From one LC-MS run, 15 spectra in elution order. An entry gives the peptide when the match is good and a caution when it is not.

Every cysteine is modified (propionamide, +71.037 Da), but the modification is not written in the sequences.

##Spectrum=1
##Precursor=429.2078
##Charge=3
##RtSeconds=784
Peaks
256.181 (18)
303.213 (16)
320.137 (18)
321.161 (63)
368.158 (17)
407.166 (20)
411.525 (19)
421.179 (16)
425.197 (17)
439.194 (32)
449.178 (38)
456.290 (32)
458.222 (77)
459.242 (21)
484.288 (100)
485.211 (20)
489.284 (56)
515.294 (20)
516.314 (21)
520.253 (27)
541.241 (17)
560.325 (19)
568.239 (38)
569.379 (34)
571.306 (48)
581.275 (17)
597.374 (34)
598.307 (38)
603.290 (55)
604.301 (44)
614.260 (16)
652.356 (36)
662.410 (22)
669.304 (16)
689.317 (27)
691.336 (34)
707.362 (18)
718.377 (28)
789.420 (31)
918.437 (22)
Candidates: {"TEHAEFLHCK": 0.99}
Modified residues: only the fixed ones
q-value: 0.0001
Taxon: Homo sapiens
Precursor neutral mass: 1284.602 Da
Annotated peaks: y2 (321.161), y3 (458.222), y4 (571.306), y5 (718.377), b3 (368.158), b4 (439.194), b5 (568.239), b4-H2O (421.179), internal-LHC (425.197)

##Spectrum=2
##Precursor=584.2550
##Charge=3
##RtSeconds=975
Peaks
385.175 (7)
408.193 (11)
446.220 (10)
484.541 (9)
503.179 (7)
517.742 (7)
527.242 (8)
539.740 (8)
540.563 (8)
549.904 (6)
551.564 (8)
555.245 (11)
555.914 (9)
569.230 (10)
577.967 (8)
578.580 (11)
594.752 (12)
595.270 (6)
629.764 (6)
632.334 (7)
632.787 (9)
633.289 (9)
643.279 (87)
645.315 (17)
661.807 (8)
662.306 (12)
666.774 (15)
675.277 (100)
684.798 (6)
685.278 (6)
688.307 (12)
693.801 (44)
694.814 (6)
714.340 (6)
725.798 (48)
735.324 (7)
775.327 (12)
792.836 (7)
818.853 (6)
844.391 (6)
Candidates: {"SPCQPNPCHGAAPCR": 0.90}
Modified residues: only the fixed ones
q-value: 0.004
Taxon: Homo sapiens
Precursor neutral mass: 1749.743 Da
Annotated peaks: y3 (446.220), y6 (645.315), y9 2+ (527.242), y11 2+ (632.787), y14 3+ (555.245), y12-NH3 2+ (688.307), y13-NH3 2+ (775.327), precursor-NH3 3+ (578.580), y11 2+ 13C (633.289)

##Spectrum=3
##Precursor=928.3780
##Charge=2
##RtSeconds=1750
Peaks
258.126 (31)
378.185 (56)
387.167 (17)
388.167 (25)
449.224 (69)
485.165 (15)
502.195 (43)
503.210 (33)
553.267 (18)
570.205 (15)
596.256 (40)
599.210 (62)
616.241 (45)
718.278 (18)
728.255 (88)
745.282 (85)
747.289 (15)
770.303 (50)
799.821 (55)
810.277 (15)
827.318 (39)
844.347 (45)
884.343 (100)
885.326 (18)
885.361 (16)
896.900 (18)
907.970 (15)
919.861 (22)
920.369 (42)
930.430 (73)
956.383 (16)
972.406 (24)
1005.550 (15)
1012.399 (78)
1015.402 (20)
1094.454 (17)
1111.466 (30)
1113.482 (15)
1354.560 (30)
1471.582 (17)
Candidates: {"WAEDNEVQNCM(ox)ACGK": 0.99}
Modified residues: oxidation on M11
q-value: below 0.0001
Taxon: Homo sapiens
Precursor neutral mass: 1854.741 Da
Annotated peaks: y3 (378.185), y4 (449.224), y5 (596.256), y6 (770.303), y7 (884.343), y8 (1012.399), y9 (1111.466), y11 (1354.560), y13 2+ (799.821), b2 (258.126), b3 (387.167), b4 (502.195), b5 (616.241), b6 (745.282), b7 (844.347), b8 (972.406), y9-NH3 (1094.454), b5-NH3 (599.210), b6-NH3 (728.255), b7-NH3 (827.318), precursor-NH3 2+ (919.861), precursor-NH3 2+ 13C (920.369)

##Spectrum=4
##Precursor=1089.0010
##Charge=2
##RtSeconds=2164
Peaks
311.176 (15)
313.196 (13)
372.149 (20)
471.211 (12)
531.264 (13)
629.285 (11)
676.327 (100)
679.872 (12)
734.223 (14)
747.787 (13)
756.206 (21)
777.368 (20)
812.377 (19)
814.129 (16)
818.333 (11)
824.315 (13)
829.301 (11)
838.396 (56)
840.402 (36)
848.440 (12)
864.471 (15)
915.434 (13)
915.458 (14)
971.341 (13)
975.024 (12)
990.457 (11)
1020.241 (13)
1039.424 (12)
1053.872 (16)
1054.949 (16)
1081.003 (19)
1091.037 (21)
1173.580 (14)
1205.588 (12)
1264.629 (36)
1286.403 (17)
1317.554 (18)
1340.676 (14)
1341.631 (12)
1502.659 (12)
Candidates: {"LQAQDAGIYECHTPSTDTR": 0.60, "another sequence or form": 0.40}
Precursor neutral mass: 2175.987 Da
Annotated peaks: y6 (676.327), y7 (777.368)

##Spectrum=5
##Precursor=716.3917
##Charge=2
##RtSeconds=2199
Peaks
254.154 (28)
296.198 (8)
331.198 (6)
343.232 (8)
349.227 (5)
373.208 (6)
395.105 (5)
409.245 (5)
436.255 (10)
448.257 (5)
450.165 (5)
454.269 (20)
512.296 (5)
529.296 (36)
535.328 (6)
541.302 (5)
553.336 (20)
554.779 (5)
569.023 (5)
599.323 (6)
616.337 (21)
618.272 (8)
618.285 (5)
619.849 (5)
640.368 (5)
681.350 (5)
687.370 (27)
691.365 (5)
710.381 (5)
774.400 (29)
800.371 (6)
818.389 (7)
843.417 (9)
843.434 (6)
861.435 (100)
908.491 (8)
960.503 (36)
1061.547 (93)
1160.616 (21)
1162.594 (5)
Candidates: {"LQM(ox)RISAASSVPR": 0.90}
Modified residues: oxidation on M3
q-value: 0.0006
Taxon: Homo sapiens
Precursor neutral mass: 1430.769 Da
Annotated peaks: y6 (616.337), y7 (687.370), y8 (774.400), b6 2+ (373.208), b10 (1061.547), b11 (1160.616), y6-NH3 (599.323), b5-H2O (640.368)

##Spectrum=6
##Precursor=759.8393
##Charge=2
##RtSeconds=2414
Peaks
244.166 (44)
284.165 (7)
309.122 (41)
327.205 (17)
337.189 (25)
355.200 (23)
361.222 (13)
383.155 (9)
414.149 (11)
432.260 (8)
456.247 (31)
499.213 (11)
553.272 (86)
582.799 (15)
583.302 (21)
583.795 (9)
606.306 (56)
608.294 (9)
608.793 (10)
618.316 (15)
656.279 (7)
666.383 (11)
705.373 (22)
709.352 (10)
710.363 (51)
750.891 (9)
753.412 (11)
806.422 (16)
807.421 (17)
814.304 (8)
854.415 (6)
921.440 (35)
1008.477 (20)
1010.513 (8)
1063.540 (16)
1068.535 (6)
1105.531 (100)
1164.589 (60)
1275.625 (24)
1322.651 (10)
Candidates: {"(pyro)-QCQPSDTVCASVR": 0.99}
Modified residues: cyclisation to pyroglutamate on the N-terminus
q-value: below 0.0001
Taxon: Homo sapiens
Precursor neutral mass: 1517.664 Da
Annotated peaks: y3 (361.222), y4 (432.260), y5 (606.306), y6 (705.373), y7 (806.422), y8 (921.440), y9 (1008.477), y10 (1105.531), y10 2+ (553.272), b3 (414.149), b7 (814.304), y11-H2O 2+ (608.294), y11-NH3 2+ (608.793), y7 13C (807.421)
Probably mixed in: VPSAPGQESPIPDPK [z=2] - y2 (244.166), b4 (355.200), y4 (456.247), y6 (666.383), y7 (753.412), y9 (1010.513), b11 (1063.540), y11 (1164.589), b13 (1275.625)

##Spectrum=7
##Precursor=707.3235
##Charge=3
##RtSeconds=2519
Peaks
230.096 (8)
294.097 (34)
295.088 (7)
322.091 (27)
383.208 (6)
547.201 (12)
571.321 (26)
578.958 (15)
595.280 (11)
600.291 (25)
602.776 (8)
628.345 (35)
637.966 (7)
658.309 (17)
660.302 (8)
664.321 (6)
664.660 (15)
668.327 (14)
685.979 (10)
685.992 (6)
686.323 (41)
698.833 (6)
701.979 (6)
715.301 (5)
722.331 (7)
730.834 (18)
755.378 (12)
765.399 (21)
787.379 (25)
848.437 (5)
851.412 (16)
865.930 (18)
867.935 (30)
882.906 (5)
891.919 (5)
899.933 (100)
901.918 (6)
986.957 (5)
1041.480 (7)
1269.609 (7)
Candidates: {"M(ox)CPQLQQYEM(ox)HGPEGLR": 0.99}
Modified residues: oxidation on M1 and oxidation on M10
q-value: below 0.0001
Taxon: Homo sapiens
Precursor neutral mass: 2118.949 Da
Annotated peaks: y5 (571.321), y6 (628.345), y7 (765.399), y7 2+ (383.208), y9 (1041.480), y10 2+ (602.776), y12 2+ (730.834), y13 2+ (787.379), y14 2+ (851.412), y15 2+ (899.933), y15 3+ (600.291), y16 2+ (986.957), y16 3+ (658.309), b2 (322.091), b4 (547.201), y8-CH4SO (848.437), y12-CH4SO 2+ (698.833), y12-NH3 2+ (722.331), y13-CH4SO 2+ (755.378), y15-CH4SO 2+ (867.935), a2 (294.097)

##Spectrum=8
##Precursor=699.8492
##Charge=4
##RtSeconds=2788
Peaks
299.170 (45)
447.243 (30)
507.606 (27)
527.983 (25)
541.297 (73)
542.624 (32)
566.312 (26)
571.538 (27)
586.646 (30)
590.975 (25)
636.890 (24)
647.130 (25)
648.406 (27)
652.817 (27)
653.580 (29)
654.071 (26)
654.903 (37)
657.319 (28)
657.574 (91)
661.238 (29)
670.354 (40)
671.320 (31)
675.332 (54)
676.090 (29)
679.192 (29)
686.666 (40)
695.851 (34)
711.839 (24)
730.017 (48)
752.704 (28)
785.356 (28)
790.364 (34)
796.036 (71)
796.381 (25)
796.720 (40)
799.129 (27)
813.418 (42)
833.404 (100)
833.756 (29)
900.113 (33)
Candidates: {"VAQLEAQCQEPCKDTVQIHDITGK": 0.60, "another sequence or form": 0.40}
Precursor neutral mass: 2795.368 Da
Annotated peaks: y6 (670.354), y14 2+ (813.418), y14 3+ (542.624), y19 3+ (752.704), y21 3+ (833.404), y22 4+ (657.319), b3 (299.170), b5 (541.297), y8-H2O 2+ (447.243)

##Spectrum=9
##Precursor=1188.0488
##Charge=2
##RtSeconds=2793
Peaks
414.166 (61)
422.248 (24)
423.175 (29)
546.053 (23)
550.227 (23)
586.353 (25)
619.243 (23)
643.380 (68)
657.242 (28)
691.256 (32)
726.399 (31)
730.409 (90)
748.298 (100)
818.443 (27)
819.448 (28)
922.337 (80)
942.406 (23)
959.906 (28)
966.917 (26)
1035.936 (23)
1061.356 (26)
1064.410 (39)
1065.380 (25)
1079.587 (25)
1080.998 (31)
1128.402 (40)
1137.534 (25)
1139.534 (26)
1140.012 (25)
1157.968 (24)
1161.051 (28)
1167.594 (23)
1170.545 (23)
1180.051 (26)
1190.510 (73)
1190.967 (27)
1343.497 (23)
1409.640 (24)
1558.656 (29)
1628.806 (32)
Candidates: {"TNCETQCPNPQSLSSGPLTQK": 0.90}
Modified residues: only the fixed ones
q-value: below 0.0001
Taxon: Homo sapiens
Precursor neutral mass: 2374.083 Da
Annotated peaks: y5 (586.353), y6 (643.380), y7 (730.409), y20 2+ (1137.534), b6 (748.298), b7 (922.337), b13 (1558.656)

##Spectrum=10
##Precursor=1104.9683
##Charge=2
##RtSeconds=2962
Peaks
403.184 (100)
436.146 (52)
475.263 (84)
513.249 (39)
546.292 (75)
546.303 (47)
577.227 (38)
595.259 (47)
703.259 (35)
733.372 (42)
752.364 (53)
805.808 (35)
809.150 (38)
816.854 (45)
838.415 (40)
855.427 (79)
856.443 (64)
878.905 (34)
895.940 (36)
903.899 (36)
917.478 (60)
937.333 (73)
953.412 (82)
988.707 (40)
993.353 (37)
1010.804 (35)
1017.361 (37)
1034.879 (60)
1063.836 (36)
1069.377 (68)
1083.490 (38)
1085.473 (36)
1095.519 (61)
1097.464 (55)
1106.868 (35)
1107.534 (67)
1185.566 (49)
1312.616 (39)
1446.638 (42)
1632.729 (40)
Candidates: {"SSEVCADCSGPDPSWASVNR": 0.90}
Modified residues: only the fixed ones
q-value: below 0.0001
Taxon: Homo sapiens
Precursor neutral mass: 2207.922 Da
Annotated peaks: y4 (475.263), y5 (546.303), y11 (1185.566), y13 (1446.638), y15 (1632.729), y15 2+ (816.854), y17 2+ (953.412), b4 (403.184), b5 (577.227), b8 (937.333)

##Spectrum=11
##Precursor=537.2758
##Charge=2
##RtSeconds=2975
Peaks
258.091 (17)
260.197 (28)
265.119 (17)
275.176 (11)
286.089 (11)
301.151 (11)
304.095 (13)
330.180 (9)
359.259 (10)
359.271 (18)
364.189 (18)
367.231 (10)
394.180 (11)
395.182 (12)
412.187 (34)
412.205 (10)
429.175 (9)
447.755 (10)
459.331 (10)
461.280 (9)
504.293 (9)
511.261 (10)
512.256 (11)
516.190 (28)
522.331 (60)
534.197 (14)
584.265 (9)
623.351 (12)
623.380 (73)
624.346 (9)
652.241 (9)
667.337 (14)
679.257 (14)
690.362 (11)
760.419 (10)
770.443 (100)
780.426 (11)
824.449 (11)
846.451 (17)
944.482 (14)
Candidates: {"ECFTYVLK": 0.99}
Modified residues: only the fixed ones
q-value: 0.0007
Taxon: Homo sapiens
Precursor neutral mass: 1072.537 Da
Annotated peaks: y2 (260.197), y3 (359.271), y4 (522.331), y5 (623.380), y6 (770.443), y7 (944.482), b2 (304.095), b2-H2O (286.089), b4-H2O (534.197), internal-TY (265.119), internal-TYV (364.189), internal-FTY (412.187)

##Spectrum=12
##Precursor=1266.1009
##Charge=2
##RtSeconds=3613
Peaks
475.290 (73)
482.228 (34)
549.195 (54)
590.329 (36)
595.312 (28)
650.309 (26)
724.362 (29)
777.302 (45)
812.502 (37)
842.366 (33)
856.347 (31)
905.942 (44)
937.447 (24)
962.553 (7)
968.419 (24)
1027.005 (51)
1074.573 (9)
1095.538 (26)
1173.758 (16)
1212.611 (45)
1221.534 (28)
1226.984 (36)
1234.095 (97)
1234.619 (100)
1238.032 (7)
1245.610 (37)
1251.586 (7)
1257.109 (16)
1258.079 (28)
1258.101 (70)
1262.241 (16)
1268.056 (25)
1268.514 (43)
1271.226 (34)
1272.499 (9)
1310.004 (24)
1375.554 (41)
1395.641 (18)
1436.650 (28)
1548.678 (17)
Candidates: {"(pyro)-QLQELEDKQNADISAM(ox)QDTINK": 0.90}
Modified residues: cyclisation to pyroglutamate on the N-terminus and oxidation on M16
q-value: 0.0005
Taxon: Homo sapiens
Precursor neutral mass: 2530.187 Da
Annotated peaks: y4 (475.290), y11 (1251.586), b4 (482.228), b5 (595.312), b6 (724.362), b9 (1095.538), b12 (1395.641), precursor-H2O 2+ (1257.109)

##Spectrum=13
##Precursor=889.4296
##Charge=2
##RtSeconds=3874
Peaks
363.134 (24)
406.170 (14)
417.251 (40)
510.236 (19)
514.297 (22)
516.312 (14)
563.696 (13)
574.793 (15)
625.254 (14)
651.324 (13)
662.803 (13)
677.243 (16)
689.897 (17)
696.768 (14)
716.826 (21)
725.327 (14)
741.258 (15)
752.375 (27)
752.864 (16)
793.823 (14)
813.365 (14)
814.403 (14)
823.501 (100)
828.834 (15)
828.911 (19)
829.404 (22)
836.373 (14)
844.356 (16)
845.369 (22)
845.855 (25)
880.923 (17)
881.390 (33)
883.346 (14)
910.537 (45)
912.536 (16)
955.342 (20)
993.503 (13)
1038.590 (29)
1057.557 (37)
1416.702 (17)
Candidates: {"M(ox)SQDDFQSPPIVELR": 0.90}
Modified residues: oxidation on M1
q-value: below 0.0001
Taxon: Homo sapiens
Precursor neutral mass: 1776.845 Da
Annotated peaks: y4 (516.312), y7 (823.501), y8 (910.537), y9 (1038.590), b3 (363.134), b8 (955.342)

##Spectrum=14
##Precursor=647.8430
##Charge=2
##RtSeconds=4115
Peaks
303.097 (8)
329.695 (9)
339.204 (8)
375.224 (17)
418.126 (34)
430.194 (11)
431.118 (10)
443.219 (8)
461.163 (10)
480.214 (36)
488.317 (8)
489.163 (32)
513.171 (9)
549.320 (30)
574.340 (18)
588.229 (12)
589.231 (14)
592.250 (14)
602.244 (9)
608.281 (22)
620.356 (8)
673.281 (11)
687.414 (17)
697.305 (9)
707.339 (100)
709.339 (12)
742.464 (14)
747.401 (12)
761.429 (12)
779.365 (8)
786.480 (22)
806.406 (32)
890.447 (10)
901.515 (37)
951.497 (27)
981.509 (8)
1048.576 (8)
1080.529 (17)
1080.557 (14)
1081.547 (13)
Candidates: {"TLEGFQMLVEK": 0.90}
Modified residues: none
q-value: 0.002
Taxon: Homo sapiens
Precursor neutral mass: 1293.671 Da
Annotated peaks: y3 (375.224), y4 (488.317), y6 (747.401), y8 (951.497), y9 (1080.529)

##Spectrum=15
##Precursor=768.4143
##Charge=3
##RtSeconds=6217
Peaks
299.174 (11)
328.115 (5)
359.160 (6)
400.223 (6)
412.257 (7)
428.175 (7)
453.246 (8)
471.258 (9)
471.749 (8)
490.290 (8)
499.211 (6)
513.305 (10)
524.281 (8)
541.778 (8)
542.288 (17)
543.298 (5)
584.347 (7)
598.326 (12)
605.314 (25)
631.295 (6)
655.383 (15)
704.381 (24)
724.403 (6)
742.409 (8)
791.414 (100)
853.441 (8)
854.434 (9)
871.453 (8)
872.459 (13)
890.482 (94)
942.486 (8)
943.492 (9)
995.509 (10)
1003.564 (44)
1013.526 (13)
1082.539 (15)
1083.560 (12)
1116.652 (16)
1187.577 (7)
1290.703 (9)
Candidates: {"INALTAASEAACLIVSVDETIK": 0.99}
Modified residues: only the fixed ones
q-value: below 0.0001
Taxon: Homo sapiens
Precursor neutral mass: 2302.221 Da
Annotated peaks: y4 (490.290), y5 (605.314), y6 (704.381), y7 (791.414), y8 (890.482), y9 (1003.564), y10 (1116.652), y11 (1290.703), b3 (299.174), b4 (412.257), b5 (513.305), b6 (584.347), b7 (655.383), b8 (742.409), b9 (871.453), b10 (942.486), b11 (1013.526), b12 (1187.577), y8-H2O (872.459), b8-H2O (724.403), b9-H2O (853.441), b9-NH3 (854.434), b11-H2O (995.509), b10 13C (943.492)

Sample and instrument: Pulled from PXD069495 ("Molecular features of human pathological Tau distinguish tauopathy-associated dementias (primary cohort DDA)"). The biological material was derived from Homo sapiens. Experimental condition: material: cerebral cortex; clinical group: Alzheimer disease; extract: sarkosyl-insoluble fraction. The protein sample was treated with trypsin for digestion. Which instrument? timsTOF Pro.